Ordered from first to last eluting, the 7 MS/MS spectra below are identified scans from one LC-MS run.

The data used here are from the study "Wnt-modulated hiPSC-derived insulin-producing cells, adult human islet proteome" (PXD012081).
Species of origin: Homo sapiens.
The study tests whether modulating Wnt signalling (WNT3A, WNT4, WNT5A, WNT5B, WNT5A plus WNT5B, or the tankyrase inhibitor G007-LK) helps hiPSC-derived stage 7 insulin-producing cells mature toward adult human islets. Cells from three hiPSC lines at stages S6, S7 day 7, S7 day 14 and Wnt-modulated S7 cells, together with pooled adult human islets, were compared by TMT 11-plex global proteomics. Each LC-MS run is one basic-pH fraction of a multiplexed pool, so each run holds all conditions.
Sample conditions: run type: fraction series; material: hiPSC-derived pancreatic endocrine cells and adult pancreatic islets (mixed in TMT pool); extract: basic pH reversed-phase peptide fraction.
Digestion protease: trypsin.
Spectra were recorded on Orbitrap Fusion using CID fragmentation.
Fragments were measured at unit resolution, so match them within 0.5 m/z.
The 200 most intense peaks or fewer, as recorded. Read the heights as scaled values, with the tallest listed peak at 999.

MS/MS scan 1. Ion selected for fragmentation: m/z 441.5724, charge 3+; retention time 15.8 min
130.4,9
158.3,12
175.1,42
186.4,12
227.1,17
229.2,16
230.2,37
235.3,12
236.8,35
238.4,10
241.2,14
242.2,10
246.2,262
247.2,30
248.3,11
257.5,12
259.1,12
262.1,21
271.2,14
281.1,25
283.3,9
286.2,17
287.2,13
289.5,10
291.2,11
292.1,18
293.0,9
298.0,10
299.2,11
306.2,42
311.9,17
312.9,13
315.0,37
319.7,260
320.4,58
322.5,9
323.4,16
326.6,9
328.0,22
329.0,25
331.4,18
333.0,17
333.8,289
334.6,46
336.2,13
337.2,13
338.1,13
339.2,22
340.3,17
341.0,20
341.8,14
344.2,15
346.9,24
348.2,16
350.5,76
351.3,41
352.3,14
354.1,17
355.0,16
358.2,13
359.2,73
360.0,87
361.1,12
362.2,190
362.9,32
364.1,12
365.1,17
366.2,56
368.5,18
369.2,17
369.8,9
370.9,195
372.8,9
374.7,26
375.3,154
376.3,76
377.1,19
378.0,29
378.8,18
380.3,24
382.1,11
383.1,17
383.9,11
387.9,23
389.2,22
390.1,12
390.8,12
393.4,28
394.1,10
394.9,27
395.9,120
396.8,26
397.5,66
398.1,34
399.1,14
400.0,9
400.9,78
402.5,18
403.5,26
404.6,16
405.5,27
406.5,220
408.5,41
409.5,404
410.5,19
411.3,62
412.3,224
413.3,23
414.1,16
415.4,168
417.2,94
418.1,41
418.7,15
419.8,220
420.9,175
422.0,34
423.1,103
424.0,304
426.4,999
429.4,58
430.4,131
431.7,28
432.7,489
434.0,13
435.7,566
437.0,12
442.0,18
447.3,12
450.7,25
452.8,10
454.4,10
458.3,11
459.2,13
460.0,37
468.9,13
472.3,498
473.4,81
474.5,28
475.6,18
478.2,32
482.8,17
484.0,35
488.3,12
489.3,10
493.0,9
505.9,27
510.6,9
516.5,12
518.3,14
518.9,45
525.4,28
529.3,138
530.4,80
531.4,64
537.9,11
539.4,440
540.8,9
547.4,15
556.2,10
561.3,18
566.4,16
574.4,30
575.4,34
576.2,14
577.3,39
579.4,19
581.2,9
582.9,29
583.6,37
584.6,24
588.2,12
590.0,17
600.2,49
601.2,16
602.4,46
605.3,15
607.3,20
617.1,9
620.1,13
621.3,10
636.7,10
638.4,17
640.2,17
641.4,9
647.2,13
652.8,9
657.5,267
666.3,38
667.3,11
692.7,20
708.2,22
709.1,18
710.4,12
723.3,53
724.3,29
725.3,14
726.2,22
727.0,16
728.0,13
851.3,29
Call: (tmt)-ELGHGQPEAR
Chance of being right: 99%
PTMs: a TMT 6/10/11-plex tag on the N-terminus | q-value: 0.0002
Peak identities: y1 +R (175.1); y2 +A (246.2); y3 +E (375.3); y6 +GQP (657.5); b1 +(tmt)-E (359.2); b3 +LG (529.3); b4 +H (666.3); b4 2+ (333.8); b5 2+ +G (362.2); b8 2+ +QPE (539.4); y8-H2O 2+ or b6-H2O 2+ (417.2); y8 2+ or b6 2+ (426.4); y4 or b2 (472.3); parent-H2O 3+ (435.7); b4 isotope (667.3)

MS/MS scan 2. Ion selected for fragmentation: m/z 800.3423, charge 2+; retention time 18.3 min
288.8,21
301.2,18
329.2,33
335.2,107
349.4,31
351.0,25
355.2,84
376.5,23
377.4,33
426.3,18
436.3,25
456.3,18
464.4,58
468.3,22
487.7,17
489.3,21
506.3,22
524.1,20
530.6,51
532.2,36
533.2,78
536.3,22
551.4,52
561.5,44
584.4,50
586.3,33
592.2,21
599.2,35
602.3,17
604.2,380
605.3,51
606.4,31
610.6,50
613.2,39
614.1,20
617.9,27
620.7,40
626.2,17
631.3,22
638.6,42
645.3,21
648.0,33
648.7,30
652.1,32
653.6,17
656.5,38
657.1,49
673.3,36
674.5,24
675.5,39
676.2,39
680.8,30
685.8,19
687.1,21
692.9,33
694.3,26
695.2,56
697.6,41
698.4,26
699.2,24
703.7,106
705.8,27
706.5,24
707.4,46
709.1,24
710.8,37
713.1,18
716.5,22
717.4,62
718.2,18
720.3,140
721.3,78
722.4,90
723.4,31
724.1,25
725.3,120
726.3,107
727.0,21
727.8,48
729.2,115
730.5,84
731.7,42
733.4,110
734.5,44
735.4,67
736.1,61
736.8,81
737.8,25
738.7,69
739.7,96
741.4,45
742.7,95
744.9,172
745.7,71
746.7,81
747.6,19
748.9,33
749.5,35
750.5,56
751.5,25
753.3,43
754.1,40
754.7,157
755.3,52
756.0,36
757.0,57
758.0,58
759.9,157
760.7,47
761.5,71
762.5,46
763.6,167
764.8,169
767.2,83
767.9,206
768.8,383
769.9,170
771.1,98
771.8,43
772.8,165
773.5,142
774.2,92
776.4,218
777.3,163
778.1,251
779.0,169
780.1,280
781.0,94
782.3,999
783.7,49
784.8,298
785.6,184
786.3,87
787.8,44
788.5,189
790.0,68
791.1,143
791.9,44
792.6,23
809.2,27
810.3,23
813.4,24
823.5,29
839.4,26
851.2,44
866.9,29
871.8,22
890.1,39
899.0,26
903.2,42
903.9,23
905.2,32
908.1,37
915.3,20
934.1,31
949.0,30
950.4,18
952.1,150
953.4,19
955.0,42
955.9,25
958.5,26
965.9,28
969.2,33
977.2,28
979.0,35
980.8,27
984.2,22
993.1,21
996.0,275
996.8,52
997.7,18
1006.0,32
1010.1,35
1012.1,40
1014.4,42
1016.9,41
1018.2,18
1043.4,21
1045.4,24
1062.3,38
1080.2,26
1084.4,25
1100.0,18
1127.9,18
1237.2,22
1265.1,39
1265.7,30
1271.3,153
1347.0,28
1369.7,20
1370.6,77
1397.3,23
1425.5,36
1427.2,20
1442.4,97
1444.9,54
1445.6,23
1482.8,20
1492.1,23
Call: (tmt)-VC(cam)DC(cam)STPSEC(cam)R
Chance of being right: 90%
PTMs: a TMT 6/10/11-plex tag on the N-terminus, carbamidomethylation on C2, carbamidomethylation on C4 and carbamidomethylation on C10 | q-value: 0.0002
Peak identities: y2 +C(cam)R (335.2); y10 (1271.3); b1 +(tmt)-V (329.2); b2 +C(cam) (489.3); b3 +D (604.2); b5 +C(cam)S (851.2); b10 (1425.5); parent-H2O 2+ (791.1); b3 isotope (605.3)

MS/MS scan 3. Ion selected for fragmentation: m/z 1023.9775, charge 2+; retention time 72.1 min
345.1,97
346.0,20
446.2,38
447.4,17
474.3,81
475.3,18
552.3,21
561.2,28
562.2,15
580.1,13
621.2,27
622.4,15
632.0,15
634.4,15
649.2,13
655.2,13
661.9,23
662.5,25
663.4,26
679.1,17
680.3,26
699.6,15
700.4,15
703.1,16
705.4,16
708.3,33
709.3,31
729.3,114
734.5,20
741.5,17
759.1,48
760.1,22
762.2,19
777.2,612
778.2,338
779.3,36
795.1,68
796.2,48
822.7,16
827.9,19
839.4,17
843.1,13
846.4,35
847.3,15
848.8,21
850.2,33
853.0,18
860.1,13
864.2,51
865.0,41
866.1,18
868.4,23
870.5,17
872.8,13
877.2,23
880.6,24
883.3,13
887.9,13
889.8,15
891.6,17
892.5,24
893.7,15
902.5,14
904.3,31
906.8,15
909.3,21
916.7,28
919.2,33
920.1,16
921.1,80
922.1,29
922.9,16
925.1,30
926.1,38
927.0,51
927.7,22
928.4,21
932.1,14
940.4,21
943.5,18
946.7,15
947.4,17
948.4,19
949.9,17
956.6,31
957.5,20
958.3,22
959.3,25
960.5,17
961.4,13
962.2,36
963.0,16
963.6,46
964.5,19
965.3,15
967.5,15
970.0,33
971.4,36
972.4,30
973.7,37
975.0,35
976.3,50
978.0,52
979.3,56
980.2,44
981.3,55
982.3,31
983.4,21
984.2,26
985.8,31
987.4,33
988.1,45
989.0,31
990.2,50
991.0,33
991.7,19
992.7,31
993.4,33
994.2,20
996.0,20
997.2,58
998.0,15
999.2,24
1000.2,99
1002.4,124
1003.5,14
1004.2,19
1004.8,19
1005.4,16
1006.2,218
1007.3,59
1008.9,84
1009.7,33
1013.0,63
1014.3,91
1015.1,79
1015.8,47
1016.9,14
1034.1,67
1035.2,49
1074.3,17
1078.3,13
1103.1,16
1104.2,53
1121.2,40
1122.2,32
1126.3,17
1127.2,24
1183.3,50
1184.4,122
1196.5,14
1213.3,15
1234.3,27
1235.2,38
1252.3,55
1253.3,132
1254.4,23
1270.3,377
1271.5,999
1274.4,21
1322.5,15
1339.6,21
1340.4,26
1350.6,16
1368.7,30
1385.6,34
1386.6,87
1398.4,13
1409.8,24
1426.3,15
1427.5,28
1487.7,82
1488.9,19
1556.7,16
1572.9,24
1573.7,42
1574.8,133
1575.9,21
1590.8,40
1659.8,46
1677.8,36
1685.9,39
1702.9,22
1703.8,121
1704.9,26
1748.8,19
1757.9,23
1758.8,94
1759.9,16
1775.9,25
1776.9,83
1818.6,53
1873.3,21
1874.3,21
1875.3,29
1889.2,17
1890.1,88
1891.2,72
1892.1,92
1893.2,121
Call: (tmt)-DESTDSGLSMSSYSVPR
Chance of being right: 99%
PTMs: a TMT 6/10/11-plex tag on the N-terminus | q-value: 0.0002
Peak identities: y5 (621.2); y6 +S (708.3); y7 +S (795.1); y12 (1270.3); y13 +D (1385.6); y15 +ST (1573.7); b1 +(tmt)-D (345.1); b2 +E (474.3); b3 +S (561.2); b5 +TD (777.2); b6 +S (864.2); b11 (1339.6); y8-NH3 (909.3); y12-NH3 (1253.3); b5-H2O (759.1); b6-H2O (846.4); b10-H2O (1234.3); a2 (446.2); b2 isotope (475.3); b5-H2O isotope (760.1); b5 isotope (778.2); b6-H2O isotope (847.3); y12-NH3 isotope (1254.4)

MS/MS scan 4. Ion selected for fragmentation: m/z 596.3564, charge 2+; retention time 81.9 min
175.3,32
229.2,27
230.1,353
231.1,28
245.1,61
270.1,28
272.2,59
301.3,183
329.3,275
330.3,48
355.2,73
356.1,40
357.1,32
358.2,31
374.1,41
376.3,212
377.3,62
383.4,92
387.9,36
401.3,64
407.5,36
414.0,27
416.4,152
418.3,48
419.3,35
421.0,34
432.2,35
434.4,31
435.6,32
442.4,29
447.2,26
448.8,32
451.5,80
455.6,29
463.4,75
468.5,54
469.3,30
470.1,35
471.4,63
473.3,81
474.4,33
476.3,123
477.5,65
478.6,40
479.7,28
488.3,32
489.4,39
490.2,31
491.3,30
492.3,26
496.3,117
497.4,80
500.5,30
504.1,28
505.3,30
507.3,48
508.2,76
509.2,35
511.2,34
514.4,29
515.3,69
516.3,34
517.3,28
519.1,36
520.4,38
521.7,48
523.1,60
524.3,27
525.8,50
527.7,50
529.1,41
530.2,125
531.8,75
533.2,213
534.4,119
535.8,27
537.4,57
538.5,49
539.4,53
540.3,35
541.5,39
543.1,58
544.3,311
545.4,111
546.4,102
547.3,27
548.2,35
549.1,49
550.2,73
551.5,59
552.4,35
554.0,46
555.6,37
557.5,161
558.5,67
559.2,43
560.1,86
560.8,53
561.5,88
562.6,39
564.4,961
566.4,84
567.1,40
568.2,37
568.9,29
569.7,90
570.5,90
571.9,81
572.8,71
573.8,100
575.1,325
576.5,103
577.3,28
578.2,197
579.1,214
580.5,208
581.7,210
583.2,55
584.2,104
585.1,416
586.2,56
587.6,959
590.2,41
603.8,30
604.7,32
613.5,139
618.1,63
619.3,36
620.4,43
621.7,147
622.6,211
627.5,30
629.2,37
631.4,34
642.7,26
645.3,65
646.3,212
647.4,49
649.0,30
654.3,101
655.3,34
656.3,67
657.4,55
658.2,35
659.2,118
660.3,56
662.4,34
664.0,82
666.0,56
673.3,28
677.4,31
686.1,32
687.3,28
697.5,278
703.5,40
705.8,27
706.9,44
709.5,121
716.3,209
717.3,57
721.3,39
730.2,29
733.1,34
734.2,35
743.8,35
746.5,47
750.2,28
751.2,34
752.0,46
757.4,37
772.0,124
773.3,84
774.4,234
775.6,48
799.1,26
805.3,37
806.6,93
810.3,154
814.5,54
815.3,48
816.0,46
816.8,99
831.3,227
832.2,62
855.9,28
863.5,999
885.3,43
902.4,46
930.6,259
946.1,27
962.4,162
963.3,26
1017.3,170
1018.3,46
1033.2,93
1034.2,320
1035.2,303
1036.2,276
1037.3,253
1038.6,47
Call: (tmt)-VFGLQGVSR
Chance of being right: 99%
PTMs: a TMT 6/10/11-plex tag on the N-terminus | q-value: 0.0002
Peak identities: y6 (659.2); y7 +G (716.3); y8 +F (863.5); b1 +(tmt)-V (329.3); b2 +F (476.3); b3 +G (533.2); b4 +L (646.3); b5 +Q (774.4); b6 +G (831.3); b7 +V (930.6); b3-H2O (515.3); a1 (301.3); a3 (505.3); parent-H2O 2+ (587.6); b4 isotope (647.4); y6 isotope (660.3); y7 isotope (717.3); b6 isotope (832.2)

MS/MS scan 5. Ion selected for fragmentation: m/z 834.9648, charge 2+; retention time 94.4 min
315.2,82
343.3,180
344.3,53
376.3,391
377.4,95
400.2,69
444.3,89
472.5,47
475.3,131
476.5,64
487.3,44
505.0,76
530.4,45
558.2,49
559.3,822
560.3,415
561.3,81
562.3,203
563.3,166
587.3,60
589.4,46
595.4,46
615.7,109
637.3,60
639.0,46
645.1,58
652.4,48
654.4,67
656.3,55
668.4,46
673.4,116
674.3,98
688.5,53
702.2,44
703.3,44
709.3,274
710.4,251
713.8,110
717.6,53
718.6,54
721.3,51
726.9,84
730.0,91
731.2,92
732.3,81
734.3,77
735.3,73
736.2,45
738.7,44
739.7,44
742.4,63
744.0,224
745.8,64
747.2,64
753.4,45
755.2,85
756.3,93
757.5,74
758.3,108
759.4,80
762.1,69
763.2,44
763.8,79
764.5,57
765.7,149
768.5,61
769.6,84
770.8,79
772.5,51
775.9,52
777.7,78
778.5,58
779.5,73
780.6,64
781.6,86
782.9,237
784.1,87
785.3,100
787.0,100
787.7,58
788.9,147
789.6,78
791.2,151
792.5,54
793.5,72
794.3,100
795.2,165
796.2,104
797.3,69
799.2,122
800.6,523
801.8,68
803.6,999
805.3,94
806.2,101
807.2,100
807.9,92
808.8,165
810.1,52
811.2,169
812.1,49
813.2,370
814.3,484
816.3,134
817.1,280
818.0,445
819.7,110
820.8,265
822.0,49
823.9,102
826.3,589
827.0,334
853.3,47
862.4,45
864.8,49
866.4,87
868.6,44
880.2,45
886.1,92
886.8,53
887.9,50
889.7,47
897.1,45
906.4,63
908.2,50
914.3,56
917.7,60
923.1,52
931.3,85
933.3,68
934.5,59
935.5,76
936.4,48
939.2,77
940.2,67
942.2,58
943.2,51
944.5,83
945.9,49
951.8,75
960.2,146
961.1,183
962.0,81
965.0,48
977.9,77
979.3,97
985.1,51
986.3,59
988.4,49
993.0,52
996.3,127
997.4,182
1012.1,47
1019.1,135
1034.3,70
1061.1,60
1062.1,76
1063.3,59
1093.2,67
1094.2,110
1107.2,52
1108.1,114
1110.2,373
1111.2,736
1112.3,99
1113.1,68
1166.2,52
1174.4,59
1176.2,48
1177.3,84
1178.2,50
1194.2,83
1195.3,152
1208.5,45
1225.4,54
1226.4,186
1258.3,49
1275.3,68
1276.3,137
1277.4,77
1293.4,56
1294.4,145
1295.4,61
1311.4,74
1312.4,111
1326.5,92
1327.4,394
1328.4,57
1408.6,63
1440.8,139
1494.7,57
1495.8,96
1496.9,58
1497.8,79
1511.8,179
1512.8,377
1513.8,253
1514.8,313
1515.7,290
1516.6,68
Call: (tmt)-LTDNGTEFSVK(tmt)
Chance of being right: 99%
PTMs: a TMT 6/10/11-plex tag on the N-terminus and a TMT 6/10/11-plex tag on K11 | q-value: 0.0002
Peak identities: y1 +K(tmt) (376.3); y2 +V (475.3); y3 +S (562.3); y4 +F (709.3); y10 (1326.5); b1 +(tmt)-L (343.3); b2 +T (444.3); b3 +D (559.3); b4 +N (673.4); b4-NH3 (656.3); b6-NH3 (814.3); a1 (315.2); parent-H2O 2+ (826.3); y1 isotope (377.4)

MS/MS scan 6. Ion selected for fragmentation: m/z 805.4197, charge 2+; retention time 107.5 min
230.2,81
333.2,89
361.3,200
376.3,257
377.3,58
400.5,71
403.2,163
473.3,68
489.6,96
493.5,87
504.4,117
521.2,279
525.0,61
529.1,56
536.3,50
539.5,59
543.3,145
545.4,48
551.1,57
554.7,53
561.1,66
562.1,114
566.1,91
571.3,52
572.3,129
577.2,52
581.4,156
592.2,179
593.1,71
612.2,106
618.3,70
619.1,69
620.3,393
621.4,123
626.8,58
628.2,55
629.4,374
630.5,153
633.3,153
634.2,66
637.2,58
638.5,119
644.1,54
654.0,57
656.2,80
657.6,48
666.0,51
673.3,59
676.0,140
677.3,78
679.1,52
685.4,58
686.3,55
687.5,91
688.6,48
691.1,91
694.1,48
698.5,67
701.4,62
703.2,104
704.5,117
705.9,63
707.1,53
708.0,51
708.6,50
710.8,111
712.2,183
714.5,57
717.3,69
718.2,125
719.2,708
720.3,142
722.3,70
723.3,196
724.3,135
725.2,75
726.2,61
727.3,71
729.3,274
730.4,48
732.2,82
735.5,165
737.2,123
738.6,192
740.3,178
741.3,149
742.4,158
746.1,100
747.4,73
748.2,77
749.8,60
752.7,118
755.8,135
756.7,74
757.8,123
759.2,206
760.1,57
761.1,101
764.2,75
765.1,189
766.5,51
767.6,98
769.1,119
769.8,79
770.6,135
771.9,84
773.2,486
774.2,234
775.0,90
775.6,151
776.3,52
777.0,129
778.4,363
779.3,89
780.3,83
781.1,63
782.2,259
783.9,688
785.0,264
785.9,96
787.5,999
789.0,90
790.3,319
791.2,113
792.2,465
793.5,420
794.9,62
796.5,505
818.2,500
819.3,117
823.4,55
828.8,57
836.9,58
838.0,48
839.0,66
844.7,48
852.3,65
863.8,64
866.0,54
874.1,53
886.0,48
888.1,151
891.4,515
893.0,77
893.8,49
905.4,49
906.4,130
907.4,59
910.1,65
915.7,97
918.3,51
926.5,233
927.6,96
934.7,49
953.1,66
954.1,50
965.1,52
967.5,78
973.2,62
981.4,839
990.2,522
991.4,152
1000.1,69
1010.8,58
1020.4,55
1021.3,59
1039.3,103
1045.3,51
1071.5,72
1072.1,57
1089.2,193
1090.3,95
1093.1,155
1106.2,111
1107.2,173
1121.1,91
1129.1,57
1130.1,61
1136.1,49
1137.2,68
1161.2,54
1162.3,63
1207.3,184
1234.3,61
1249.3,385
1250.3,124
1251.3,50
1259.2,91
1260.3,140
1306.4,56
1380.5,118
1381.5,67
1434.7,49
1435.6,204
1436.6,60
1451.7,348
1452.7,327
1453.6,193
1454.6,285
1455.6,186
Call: (tmt)-MC(cam)VVVYPEVER
Chance of being right: 99%
PTMs: a TMT 6/10/11-plex tag on the N-terminus and carbamidomethylation on C2 | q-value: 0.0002
Peak identities: y3 +VER (403.2); y5 +PE (629.4); y6 +Y (792.2); y7 +V (891.4); y8 +V (990.2); y10 +C(cam)V (1249.3); b1 +(tmt)-M (361.3); b2 +C(cam) (521.2); b3 +V (620.3); b4 +V (719.2); b5 +V (818.2); b6 +Y (981.4); b8 +PE (1207.3); b10 +VE (1435.6); y5-NH3 (612.2); y9-H2O (1071.5); a1 (333.2); a3 (592.2); parent-H2O 2+ (796.5); b3 isotope (621.4); y5 isotope (630.5); b4 isotope (720.3); b5 isotope (819.3); y8 isotope (991.4); y10 isotope (1250.3); b10 isotope (1436.6)

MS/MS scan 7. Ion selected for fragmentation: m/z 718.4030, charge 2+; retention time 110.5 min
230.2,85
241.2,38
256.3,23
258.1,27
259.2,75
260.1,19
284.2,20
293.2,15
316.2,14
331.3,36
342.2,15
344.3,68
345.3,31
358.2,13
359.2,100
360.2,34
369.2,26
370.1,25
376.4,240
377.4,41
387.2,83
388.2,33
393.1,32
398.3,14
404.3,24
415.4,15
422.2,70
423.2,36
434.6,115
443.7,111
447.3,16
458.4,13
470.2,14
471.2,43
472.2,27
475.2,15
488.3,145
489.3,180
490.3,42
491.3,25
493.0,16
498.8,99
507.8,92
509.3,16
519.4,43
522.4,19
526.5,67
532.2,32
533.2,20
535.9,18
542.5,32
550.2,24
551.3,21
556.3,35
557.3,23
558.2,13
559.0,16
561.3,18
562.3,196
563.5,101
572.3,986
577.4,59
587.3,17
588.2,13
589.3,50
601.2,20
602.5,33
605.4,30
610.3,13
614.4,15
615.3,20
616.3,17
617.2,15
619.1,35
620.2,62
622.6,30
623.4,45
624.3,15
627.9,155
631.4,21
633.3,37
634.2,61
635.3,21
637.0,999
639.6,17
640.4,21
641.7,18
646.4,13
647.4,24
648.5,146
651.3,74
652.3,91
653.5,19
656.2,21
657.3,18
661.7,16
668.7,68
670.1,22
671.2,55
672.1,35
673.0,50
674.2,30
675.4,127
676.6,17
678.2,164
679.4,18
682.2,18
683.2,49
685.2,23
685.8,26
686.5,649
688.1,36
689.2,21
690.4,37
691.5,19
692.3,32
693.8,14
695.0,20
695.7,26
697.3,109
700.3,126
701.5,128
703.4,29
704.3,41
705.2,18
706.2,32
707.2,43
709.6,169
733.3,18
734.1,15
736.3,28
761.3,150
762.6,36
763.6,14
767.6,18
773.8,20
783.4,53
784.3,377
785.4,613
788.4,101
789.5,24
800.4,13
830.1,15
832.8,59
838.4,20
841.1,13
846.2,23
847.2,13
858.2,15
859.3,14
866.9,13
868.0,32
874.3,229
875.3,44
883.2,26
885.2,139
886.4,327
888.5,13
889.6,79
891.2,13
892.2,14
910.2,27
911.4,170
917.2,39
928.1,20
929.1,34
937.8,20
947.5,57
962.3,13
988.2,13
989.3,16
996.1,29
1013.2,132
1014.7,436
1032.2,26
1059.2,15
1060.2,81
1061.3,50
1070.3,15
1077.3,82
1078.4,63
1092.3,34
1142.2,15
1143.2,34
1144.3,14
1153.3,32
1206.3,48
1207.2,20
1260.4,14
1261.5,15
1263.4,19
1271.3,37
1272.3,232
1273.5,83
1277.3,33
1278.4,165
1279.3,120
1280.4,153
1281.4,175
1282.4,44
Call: (tmt)-EC(cam)ELLWK(tmt)
Chance of being right: 90%
PTMs: a TMT 6/10/11-plex tag on the N-terminus, carbamidomethylation on C2 and a TMT 6/10/11-plex tag on K7 | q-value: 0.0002
Peak identities: y1 +K(tmt) (376.4); y2 +W (562.3); y3 +L (675.4); y4 +L (788.4); b1 +(tmt)-E (359.2); b2 +C(cam) (519.4); b3 +E (648.5); b4 +L (761.3); b5 +L (874.3); a1 (331.3); a3 (620.2); parent-H2O 2+ (709.6); b1 isotope (360.2); y1 isotope (377.4); y3 isotope (676.6); y4 isotope (789.5); b5 isotope (875.3)